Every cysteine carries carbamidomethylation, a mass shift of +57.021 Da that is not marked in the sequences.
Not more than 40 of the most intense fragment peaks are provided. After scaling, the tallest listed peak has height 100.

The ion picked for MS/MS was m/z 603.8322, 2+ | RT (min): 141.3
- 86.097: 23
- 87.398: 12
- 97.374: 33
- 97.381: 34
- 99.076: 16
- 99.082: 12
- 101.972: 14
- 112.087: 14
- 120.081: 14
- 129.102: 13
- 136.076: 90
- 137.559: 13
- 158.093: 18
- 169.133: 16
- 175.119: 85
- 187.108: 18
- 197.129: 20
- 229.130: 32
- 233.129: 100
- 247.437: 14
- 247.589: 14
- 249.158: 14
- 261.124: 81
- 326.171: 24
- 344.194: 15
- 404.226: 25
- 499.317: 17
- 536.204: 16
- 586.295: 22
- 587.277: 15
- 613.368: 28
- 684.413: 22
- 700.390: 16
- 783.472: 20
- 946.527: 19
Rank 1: PYYVAPEVLR
Probability: 99%
Calculated monoisotopic mass: 1205.6445 Da | Intensity explained: 51% | Bonds covered: 4 of 9 | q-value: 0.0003 | Species: Chlamydomonas reinhardtii | Stretches of unproven order: P1-Y2, V4-A5, P6-L9
Peak identities:
Imm-L/I	86.097
Imm-R-NH3	112.087
Imm-Y	136.076
y1-NH3	158.093
y1	175.119
a2	233.129
b2	261.124
internal PEV	326.171
y5	613.368
y7	783.472

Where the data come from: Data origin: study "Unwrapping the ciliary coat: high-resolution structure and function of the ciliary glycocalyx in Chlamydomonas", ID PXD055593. The biological source of the sample is Chlamydomonas reinhardtii. Conditions of this sample: strain: M32; genotype: wild type; material: isolated cilia. Peptides were generated by digestion with trypsin. How were the spectra acquired? On Q Exactive HF, using HCD.